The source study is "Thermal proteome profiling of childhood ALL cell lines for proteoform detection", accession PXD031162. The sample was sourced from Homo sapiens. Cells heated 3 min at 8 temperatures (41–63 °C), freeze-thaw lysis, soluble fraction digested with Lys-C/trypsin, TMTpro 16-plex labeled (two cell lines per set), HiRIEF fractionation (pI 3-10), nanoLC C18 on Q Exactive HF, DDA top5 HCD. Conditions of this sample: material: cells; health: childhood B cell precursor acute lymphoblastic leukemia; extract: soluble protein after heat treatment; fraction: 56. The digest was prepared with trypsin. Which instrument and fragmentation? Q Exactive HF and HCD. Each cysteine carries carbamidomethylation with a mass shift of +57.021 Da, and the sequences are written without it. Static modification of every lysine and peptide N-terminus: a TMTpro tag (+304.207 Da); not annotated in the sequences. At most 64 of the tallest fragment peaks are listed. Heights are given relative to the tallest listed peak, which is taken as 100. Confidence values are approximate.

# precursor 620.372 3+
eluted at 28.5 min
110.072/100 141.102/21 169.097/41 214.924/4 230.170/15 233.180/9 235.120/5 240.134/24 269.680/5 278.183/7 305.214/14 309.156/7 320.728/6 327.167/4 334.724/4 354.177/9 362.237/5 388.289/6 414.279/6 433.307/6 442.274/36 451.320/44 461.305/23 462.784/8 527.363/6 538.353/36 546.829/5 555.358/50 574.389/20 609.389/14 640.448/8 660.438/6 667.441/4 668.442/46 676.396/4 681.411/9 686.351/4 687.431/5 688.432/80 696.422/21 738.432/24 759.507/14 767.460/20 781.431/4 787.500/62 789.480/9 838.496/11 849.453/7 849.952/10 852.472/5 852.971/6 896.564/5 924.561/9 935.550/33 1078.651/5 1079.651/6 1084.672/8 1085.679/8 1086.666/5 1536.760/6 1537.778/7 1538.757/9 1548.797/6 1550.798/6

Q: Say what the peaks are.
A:
mz,ion
110.07,imm(H)
688.43,b4+
787.50,b5+
451.32,y1+
169.10,PA internal
538.35,y2+
935.55,y7+
240.13,PAA internal
461.31,b2+
141.10,PA-CO internal
696.42,y4+
767.46,y5+
574.39,b3+
759.51,a5+
305.21,whole tag
609.39,y3+
838.50,y6+
924.56,b6+
462.78,b6++
660.44,a4+
433.31,a2+
362.24,b1+
896.56,a6+
269.68,y2++
235.12,HP internal
546.83,b8++
327.17,PAAS internal

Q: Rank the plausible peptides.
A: GVLNVHPAASASK - very strong

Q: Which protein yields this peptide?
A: PHD finger protein 3 (PHF3, Q92576), residues 909 to 921.

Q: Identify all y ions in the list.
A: y1, y2, y3, y4, y5, y6 and y7.

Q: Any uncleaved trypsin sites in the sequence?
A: Zero missed sites.

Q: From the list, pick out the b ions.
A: b1, b2, b3, b4, b5, b6 and b8.